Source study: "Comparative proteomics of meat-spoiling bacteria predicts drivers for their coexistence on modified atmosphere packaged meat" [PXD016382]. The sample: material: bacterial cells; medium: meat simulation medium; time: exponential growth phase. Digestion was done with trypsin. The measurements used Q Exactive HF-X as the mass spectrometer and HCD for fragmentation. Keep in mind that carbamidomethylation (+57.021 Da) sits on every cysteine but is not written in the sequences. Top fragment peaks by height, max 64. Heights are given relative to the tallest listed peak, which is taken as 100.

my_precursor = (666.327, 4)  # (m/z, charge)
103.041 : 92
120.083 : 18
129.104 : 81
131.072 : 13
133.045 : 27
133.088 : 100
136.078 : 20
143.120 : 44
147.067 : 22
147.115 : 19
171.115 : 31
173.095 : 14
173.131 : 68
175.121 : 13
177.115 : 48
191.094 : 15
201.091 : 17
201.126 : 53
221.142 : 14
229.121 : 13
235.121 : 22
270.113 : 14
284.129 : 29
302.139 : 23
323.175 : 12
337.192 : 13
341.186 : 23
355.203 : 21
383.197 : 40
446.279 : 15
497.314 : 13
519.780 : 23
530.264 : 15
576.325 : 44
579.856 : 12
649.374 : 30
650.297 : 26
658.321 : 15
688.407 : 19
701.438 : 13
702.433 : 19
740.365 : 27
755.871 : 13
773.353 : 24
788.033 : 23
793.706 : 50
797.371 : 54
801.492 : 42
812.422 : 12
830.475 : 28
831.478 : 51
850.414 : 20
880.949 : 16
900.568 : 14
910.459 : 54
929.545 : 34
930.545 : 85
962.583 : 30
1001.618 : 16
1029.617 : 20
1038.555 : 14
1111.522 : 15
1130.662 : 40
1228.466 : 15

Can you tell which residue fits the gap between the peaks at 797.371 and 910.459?
The match is leucine or isoleucine (L/I): gap 113.088, residue mass 113.084.

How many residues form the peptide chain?
Residue count: 22.

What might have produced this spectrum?
- LGICTNNEHIDEDIKLFNETMR, very high, 99%

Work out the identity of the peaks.
mz,ion
175.121,y1
650.297,y5
797.371,y6
910.459,y7
1038.555,y8
519.780,y8++
576.325,y9++
755.871,y12++
812.422,y13++
880.949,y14++
740.365,y18+++
793.706,y19+++
850.414,y21+++
171.115,b2
143.120,a2
120.083,F immonium
133.045,C(cam) immonium
Apparently also in the isolation window: TVETVIEIGTLR/2 at m/z 665.89, with b2 201.126, y4 446.279, y6 688.407, y7 801.492, y8 900.568, y9 1001.618, y10 1130.662